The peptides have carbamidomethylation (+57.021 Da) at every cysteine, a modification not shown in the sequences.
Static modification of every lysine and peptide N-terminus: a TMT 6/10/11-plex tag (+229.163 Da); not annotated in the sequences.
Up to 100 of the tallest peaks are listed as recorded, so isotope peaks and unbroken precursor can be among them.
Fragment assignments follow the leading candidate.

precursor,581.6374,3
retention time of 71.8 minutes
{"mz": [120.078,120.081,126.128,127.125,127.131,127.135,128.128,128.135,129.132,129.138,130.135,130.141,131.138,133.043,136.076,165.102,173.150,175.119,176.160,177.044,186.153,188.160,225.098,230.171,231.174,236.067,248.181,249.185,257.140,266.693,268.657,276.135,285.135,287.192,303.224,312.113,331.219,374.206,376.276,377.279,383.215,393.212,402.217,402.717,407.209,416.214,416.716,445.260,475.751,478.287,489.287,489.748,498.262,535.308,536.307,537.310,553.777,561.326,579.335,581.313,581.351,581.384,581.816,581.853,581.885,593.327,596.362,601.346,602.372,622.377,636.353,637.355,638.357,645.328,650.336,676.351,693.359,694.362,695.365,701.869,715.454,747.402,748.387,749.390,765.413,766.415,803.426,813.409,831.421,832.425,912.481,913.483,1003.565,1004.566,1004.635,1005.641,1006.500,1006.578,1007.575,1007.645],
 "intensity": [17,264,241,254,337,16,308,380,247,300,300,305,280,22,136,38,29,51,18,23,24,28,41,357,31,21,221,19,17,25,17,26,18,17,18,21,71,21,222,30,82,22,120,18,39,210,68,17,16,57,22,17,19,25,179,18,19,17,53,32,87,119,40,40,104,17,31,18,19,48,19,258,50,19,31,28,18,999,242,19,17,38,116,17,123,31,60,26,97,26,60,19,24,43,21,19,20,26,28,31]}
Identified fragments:
- 376.276: y1 +K
- 536.307: y2 +C
- 268.657: y2 2+
- 637.355: y3 +T
- 765.413: y4 +Q
- 912.481: y5 +F
- 331.219: b1 +T
- 478.287: b2 +F
- 579.335: b3 +T
- 694.362: b4 +D
- 831.421: b5 +H
- 416.214: b5 2+
- 489.748: b6 2+ +F
- 553.777: b7 2+ +Q
- 747.402: y4-H2O
- 748.387: y4-NH3
- 374.206: y4-H2O 2+
- 561.326: b3-H2O
- 676.351: b4-H2O
- 813.409: b5-H2O
- 407.209: b5-H2O 2+
- 303.224: a1
- 803.426: a5
- 257.140: internal HF-CO
- 276.135: internal FQ
- 285.135: internal HF
- 120.081: Imm-F
- 133.043: Imm-C(cam)
- 230.171: tag ion
- 126.128: reporter ion
- 127.125: reporter ion
- 127.131: reporter ion
- 127.135: reporter ion
- 128.128: reporter ion
- 128.135: reporter ion
- 129.132: reporter ion
- 129.138: reporter ion
- 130.135: reporter ion
- 130.141: reporter ion
- 131.138: reporter ion
- 231.174: tag ion iso1
- 377.279: y1 iso1
- 416.716: b5 2+ iso1
- 537.310: y2 iso1
- 638.357: y3 iso1
- 695.365: b4 iso1
- 749.390: y4-NH3 iso1
- 766.415: y4 iso1
- 832.425: b5 iso1
- 913.483: y5 iso1
Candidate: TFTDHFQTCK (prob. 99%)
Modified residues: only the fixed ones | Elemental formula: C72[13C]8H121N17[15N]2O22S | Error: +2.3 ppm | Matched intensity: 78% | Bonds covered: 9 of 9 | Protein match: Repulsive guidance molecule A (Rgma, Q6PCX7) | Position in protein: 174-183 | Protein's organism: Mus musculus | Residues the ladder does not order: none

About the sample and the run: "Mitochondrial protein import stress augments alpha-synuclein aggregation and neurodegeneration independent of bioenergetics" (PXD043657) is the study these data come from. The material is from Mus musculus. The sample: material: spinal cord, Triton X-100 insoluble fraction; extract: 0.5% Triton X-100 insoluble fraction. Protease: trypsin. Instrument for these spectra: Orbitrap Fusion Lumos.